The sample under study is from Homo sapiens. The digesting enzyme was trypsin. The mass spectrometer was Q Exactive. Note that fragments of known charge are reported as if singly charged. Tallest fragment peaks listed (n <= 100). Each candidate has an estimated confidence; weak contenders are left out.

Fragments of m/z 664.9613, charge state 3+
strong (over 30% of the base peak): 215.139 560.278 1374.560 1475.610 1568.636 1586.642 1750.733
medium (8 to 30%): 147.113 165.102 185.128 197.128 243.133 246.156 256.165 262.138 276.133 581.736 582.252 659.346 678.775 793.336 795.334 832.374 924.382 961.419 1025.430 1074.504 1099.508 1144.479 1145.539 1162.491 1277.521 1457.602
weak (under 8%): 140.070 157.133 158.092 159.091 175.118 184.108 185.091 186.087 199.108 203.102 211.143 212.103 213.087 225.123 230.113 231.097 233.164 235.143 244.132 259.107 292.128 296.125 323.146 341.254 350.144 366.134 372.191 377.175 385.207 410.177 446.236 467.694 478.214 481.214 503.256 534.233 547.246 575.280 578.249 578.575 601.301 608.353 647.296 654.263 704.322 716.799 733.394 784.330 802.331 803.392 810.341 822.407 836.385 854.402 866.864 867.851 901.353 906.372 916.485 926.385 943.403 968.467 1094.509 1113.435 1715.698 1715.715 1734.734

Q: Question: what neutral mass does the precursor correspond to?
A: 1991.862 Da = 3 × (m/z − 1.00728).

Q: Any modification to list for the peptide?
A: Nope.

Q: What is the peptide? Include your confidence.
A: ELFQTPDHTEESTTDDK [99%]

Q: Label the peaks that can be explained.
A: 147.11 (y(1)) | 185.09 (internal PD-CO) | 199.11 (internal TP) | 203.10 (internal TT) | 212.10 (internal QT-H2O) | 213.09 (internal PD) | 215.14 (a(2)) | 225.12 (b(2)-H2O) | 230.11 (internal QT) | 231.10 (y(4)-NH3 2+) | 243.13 (b(2)) | 244.13 (y(2)-H2O) | 262.14 (y(2)) | 276.13 (internal FQ) | 350.14 (internal PDH) | 372.19 (b(3)-H2O) | 478.21 (y(4)) | 581.74 (y(10) 2+) | 601.30 (b(5)-H2O) | 678.78 (y(12)-H2O 2+) | 793.34 (y(14)-H2O 2+) | 795.33 (y(7)) | 802.33 (y(14) 2+) | 866.86 (y(15)-H2O 2+) | 906.37 (y(8)-H2O) | 924.38 (y(8)) | 1025.43 (y(9)) | 1144.48 (y(10)-H2O) | 1162.49 (y(10)) | 1277.52 (y(11)) | 1374.56 (y(12)) | 1457.60 (y(13)-H2O) | 1475.61 (y(13)) | 1586.64 (y(14)-NH3) | 1750.73 (y(15))

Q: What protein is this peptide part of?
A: Proliferation marker protein Ki-67 (MKI67, P46013), residues 2081 to 2097.